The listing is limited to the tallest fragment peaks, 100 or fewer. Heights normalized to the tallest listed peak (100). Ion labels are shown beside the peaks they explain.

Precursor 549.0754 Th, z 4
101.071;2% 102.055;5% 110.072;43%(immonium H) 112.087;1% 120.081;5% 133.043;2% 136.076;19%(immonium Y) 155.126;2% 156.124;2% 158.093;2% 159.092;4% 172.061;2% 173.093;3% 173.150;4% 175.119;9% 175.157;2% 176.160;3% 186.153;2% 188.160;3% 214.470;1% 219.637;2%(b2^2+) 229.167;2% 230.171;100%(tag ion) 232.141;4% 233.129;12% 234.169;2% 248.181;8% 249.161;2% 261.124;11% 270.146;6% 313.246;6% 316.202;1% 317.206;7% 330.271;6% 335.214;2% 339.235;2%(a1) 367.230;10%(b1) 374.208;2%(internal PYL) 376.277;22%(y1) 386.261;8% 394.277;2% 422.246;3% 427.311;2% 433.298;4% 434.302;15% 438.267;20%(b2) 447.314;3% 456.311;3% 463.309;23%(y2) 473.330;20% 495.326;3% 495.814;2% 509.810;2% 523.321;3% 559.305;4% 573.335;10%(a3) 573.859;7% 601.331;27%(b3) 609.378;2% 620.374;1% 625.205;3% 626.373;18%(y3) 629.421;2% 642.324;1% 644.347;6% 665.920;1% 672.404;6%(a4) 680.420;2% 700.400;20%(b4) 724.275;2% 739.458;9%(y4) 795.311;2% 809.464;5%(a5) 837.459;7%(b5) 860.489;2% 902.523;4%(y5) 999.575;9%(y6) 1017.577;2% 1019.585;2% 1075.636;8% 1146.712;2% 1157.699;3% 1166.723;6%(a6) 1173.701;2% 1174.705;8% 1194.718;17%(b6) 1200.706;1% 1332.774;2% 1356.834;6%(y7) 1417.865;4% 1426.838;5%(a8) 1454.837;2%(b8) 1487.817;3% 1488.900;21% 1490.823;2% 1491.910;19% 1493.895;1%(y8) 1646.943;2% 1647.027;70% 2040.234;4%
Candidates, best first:
- (+229.16)-HAYVHK(+229.16)PYLYSK(+229.16) (very high, 99%)
Theoretical neutral mass: 2192.2715 Da
Precursor mass error: +0.5 ppm
Explained intensity: 51%
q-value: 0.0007
Taxon: Homo sapiens
Neutral mass: 2192.272 Da
Order not shown by the fragments: none

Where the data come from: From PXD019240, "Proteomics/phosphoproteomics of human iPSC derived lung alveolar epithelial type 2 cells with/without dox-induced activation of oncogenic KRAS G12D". Sample source (organism): Homo sapiens. The sample: strain: iPSC line with NKX2-1 GFP and SFTPC tdTomato reporters; material: iPSC-derived alveolar epithelial type 2 cells; genotype: doxycycline-inducible KRAS G12D in AAVS1; extract: whole proteome; tmt mix: doxycycline vs vehicle. Protease used: trypsin. The mass spectrometer was Q Exactive HF-X. The peak lists were processed by MaxQuant, which moves fragments of known charge to their 1+ m/z.